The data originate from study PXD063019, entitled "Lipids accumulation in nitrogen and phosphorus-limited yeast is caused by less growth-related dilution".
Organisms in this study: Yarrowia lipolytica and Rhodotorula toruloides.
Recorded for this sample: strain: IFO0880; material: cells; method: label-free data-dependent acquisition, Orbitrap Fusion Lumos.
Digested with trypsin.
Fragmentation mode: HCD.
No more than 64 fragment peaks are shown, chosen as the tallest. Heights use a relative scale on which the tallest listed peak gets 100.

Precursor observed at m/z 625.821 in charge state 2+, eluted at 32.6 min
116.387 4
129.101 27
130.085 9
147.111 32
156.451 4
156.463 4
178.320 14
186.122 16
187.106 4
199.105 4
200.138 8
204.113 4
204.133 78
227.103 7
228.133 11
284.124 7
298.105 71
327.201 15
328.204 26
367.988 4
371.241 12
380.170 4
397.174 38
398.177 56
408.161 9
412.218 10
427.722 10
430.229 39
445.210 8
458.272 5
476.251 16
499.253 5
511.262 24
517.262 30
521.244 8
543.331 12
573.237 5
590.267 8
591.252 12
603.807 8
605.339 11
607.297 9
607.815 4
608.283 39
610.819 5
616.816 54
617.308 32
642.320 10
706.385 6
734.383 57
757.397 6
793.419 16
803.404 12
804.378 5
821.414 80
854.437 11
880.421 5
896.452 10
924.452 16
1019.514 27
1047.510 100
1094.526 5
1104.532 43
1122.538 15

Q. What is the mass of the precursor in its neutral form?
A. Multiplying (m/z − 1.00728) by 2 gives a neutral mass of 1249.627 Da.

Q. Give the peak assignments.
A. 129.101 (y1-18); 130.085 (y1-17); 147.111 (y1); 186.122 (y2-18); 187.106 (y2-17); 199.105 (int(PE-28)); 204.133 (y2); 227.103 (int(PE)); 284.124 (int(PEG)); 371.241 (b3); 412.218 (y4-18); 430.229 (y4); 458.272 (b4); 499.253 (y5-18); 517.262 (y5); 605.339 (b5); 616.816 (prec-18(2+)); 617.308 (prec-17(2+)); 706.385 (a6); 734.383 (b6); 793.419 (a7); 803.404 (b7-18); 821.414 (b7); 1019.514 (a9); 1047.510 (b9); 1094.526 (y10); 1104.532 (b10)

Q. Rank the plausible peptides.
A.
1) RTISFESPEGK | 99%